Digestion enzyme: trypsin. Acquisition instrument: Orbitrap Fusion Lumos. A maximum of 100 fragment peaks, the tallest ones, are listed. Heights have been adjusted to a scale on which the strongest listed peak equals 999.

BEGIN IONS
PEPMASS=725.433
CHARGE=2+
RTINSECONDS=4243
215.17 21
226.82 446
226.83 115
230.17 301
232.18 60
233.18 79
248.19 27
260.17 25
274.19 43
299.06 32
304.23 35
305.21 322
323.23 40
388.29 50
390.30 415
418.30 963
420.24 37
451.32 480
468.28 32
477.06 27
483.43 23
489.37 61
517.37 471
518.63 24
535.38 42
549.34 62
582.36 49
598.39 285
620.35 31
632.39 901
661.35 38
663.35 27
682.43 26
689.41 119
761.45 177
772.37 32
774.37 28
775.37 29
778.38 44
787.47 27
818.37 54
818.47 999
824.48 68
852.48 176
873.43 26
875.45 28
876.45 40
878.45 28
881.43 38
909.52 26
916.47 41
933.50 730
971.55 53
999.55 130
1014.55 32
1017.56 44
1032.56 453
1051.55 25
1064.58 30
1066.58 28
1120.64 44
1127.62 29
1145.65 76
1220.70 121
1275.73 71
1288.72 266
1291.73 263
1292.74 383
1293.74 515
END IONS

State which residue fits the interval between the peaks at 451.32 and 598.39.
It works out to 147.07, which fits phenylalanine (F) (residue mass 147.07).

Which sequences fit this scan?
[+304.2071]-IVN[+0.9840]GYFK[+304.2071]
Match confidence: high

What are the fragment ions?
intact tag = 305.21, a1 = 390.30, b1 = 418.30, y1 = 451.32, a2 = 489.37, b2 = 517.37, y2 = 598.39, b3 = 632.39, b4 = 689.41, y3 = 761.45, y4 = 818.47, a5 = 824.48, b5 = 852.48, y5-NH3 = 916.47, y5 = 933.50, a6 = 971.55, b6 = 999.55, y6 = 1032.56

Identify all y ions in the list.
y1, y2, y3, y4, y5 and y6.

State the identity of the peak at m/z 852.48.
mz=852.48; ion=b5; description=the first 5 residues (IVNGY), charge 1+